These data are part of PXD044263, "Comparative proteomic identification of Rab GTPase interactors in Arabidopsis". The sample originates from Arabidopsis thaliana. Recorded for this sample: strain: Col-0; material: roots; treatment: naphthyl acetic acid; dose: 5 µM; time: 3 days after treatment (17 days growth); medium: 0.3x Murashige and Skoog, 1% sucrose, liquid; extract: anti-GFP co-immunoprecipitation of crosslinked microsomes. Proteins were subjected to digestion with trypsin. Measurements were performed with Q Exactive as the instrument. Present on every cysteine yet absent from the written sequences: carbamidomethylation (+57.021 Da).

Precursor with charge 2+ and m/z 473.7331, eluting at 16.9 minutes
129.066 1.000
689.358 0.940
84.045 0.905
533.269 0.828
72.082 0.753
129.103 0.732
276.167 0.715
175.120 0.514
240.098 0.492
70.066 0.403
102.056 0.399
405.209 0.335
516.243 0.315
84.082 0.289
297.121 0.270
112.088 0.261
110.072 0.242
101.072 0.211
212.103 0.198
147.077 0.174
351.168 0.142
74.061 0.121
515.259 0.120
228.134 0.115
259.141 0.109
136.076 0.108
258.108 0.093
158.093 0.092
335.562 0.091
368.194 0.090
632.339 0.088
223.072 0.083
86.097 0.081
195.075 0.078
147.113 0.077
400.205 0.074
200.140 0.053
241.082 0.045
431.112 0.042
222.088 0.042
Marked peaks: 72.082 = imm(V), 74.061 = imm(T), 84.045 = imm(E-H2O), 101.072 = imm(Q), 102.056 = a1, 112.088 = imm(R-NH3), 158.093 = y1-NH3, 175.120 = y1, 200.140 = internal VQ-CO, 228.134 = internal VQ, 240.098 = b2-H2O, 241.082 = b2-NH3, 258.108 = b2, 259.141 = y2-NH3, 276.167 = y2, 297.121 = b3-H2O, 400.205 = y7-H2O²⁺, 405.209 = y3, 515.259 = y4-H2O, 516.243 = y4-NH3, 533.269 = y4, 632.339 = y5, 689.358 = y6
Assignment: EQGVQETR, secure
Modifications: none
Elemental formula: C37H63N13O16
Calculated monoisotopic mass: 945.4516 Da
Intensity explained: 67%
Backbone bonds with an ion: 6 of 7
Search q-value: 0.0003
Stretches of unproven order: E1-Q2